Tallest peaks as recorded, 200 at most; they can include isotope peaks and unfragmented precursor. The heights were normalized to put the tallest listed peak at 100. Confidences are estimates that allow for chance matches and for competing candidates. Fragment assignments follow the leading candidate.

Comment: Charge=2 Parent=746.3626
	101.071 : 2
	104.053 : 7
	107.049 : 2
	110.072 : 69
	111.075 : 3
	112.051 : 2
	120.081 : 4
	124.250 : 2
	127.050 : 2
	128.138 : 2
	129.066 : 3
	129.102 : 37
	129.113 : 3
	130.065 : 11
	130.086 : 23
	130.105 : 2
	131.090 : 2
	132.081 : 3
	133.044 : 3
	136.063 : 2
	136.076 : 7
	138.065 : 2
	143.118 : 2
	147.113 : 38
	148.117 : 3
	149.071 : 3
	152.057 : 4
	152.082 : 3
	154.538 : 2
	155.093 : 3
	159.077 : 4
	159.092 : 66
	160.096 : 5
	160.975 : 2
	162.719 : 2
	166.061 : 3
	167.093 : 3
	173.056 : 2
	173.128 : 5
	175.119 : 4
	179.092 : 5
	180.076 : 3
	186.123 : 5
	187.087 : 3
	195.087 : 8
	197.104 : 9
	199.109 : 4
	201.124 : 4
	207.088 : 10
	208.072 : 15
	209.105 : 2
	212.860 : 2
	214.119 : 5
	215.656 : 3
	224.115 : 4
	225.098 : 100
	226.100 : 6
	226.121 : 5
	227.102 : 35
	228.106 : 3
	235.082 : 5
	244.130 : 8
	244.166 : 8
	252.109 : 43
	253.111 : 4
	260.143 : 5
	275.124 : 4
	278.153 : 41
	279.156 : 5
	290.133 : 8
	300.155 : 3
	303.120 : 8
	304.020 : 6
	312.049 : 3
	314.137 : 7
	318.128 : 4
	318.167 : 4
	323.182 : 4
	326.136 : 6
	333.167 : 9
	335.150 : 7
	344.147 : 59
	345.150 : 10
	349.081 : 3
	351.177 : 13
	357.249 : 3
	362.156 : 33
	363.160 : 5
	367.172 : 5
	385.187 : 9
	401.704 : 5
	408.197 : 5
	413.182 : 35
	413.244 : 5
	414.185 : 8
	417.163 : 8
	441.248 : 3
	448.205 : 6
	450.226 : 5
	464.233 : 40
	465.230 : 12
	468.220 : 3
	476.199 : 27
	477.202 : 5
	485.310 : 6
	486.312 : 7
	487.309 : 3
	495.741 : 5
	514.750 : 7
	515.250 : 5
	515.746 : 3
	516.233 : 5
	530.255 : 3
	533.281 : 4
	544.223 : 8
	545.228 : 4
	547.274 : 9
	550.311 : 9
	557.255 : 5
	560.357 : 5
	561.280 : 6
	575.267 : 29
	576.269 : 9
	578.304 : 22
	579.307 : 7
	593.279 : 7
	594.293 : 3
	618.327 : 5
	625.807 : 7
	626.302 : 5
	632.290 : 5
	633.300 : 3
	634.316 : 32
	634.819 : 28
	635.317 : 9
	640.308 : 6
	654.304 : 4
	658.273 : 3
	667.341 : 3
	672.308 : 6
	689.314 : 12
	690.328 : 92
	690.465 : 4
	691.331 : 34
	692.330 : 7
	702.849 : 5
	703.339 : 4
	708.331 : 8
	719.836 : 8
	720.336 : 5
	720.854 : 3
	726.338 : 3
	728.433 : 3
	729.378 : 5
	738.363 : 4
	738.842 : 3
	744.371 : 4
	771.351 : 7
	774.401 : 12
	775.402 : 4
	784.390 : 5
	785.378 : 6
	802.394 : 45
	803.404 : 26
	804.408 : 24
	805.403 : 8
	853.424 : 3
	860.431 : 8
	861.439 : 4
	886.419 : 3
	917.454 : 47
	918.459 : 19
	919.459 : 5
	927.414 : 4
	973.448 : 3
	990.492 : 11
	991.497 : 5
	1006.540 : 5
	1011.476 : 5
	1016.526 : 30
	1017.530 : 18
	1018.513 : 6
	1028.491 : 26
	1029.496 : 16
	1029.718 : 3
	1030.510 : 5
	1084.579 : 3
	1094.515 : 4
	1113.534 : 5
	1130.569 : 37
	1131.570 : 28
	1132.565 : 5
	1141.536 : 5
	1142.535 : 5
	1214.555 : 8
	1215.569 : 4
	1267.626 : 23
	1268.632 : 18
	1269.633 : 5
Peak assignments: 147.11: y(1) +K, 278.15: y(2) +M, 464.23: y(3) +W, 593.28: y(4) +E, 690.33: y(5) +P, 860.43: y(7) +GL, 917.45: y(8) +G, 1016.53: y(9) +V, 1130.57: y(10) +N, 1267.63: y(11) +H, 634.32: y(11)²⁺, 702.85: y(12)²⁺ +H, 225.10: b(2) +SH, 362.16: b(3) +H, 476.20: b(4) +N, 575.27: b(5) +V, 632.29: b(6) +G, 689.31: b(7) +G, 802.39: b(8) +L, 401.70: b(8)²⁺, 450.23: b(9)²⁺ +P, 1028.49: b(10) +E, 514.75: b(10)²⁺, 1214.56: b(11) +W, 129.10: y(1)-H2O, 130.09: y(1)-NH3, 260.14: y(2)-H2O, 672.31: y(5)-H2O, 1113.53: y(10)-NH3, 625.81: y(11)-NH3²⁺, 207.09: b(2)-H2O, 344.15: b(3)-H2O, 557.26: b(5)-H2O, 784.39: b(8)-H2O, 785.38: b(8)-NH3, 1011.48: b(10)-NH3, 197.10: a(2), 448.21: a(4), 547.27: a(5), 774.40: a(8), 186.12: int(NV-CO), 199.11: int(PE-CO), 214.12: int(NV), 224.12: int(HN-CO), 227.10: int(PE), 252.11: int(HN), 275.12: int(HH), 290.13: int(WM-CO), 318.13: int(WM), 351.18: int(HNV), 408.20: int(HNVG), 413.18: int(PEW), 544.22: int(PEWM), 104.05: imm(M), 110.07: imm(H), 159.09: imm(W), 111.08: imm(H)+i, 131.09: y(1)-NH3+i, 148.12: y(1)+i, 160.10: imm(W)+i, 226.10: b(2)+i, 228.11: int(PE)+i, 253.11: int(HN)+i, 279.16: y(2)+i, 345.15: b(3)-H2O+i, 363.16: b(3)+i, 414.19: int(PEW)+i, 477.20: b(4)+i, 515.25: b(10)²⁺+i, 545.23: int(PEWM)+i, 576.27: b(5)+i, 634.82: y(11)²⁺+i, 635.32: y(11)²⁺+2i, 691.33: y(5)+i, 692.33: y(5)+2i, 775.40: a(8)+i, 803.40: b(8)+i, 804.41: b(8)+2i, 861.44: y(7)+i, 918.46: y(8)+i, 919.46: y(8)+2i, 1017.53: y(9)+i, 1029.50: b(10)+i, 1131.57: y(10)+i, 1132.57: y(10)+2i, 1215.57: b(11)+i, 1268.63: y(11)+i, 1269.63: y(11)+2i
Candidate peptides:
* SHHNVGGLPEWMK (0.99)
PTMs: none
Share of listed intensity explained: 75%
Bond coverage: 12 of 12
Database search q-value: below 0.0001
From protein: GMP synthase [glutamine-hydrolyzing] (guaA, A0AAI8MMW1)
Residues: 415-427
Protein's organism: Helicobacter cinaedi

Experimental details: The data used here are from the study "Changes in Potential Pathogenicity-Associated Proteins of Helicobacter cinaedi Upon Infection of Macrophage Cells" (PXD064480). Origin (species): Helicobacter cinaedi CCUG 18818 = ATCC BAA-847. Sample conditions: strain: ATCC BAA-847. Digestion protease: trypsin. Source instrument: Q Exactive HF.